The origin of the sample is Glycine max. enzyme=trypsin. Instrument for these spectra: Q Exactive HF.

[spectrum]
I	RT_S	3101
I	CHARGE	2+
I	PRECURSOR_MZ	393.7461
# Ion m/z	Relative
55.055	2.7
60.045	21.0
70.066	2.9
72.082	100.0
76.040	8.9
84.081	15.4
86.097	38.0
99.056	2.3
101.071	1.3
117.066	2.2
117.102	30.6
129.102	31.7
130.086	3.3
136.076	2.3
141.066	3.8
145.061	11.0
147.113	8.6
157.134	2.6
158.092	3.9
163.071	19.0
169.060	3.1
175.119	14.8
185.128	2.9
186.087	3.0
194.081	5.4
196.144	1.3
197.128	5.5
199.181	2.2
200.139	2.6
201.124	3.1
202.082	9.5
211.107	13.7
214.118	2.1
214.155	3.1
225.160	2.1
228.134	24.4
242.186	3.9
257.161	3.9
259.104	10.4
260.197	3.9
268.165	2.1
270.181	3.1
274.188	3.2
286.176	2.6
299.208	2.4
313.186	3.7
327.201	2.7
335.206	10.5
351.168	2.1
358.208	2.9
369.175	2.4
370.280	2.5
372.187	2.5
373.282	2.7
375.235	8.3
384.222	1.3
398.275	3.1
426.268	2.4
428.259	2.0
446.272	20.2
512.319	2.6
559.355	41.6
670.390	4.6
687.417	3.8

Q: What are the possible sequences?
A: VQLATVR (0.99)

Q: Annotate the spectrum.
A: 175.119 is y1+ | 274.188 is y2+ | 375.235 is y3+ | 446.272 is y4+ | 559.355 is y5+ | 687.417 is y6+ | 228.134 is b2+ | 158.092 is y1-NH3+ | 257.161 is y2-NH3+ | 358.208 is y3-NH3+ | 428.259 is y4-H2O+ | 670.390 is y6-NH3+ | 335.206 is y6-H2O++ | 211.107 is b2-NH3+ | 200.139 is a2+ | 157.134 is LA-CO internal | 185.128 is LA internal | 201.124 is TV internal | 268.165 is LAT-H2O internal | 286.176 is LAT internal | 313.186 is QLA internal | 72.082 is V immonium | 86.097 is L/I immonium | 101.071 is Q immonium

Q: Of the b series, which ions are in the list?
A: b2.

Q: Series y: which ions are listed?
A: y1, y2, y3, y4, y5 and y6.

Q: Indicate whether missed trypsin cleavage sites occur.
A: No missed sites.

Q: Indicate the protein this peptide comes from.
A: NAD(P)-binding domain-containing protein (LOC100801140, I1LJY2), residues 452 to 458; the same sequence is also encoded elsewhere (other genes: 1).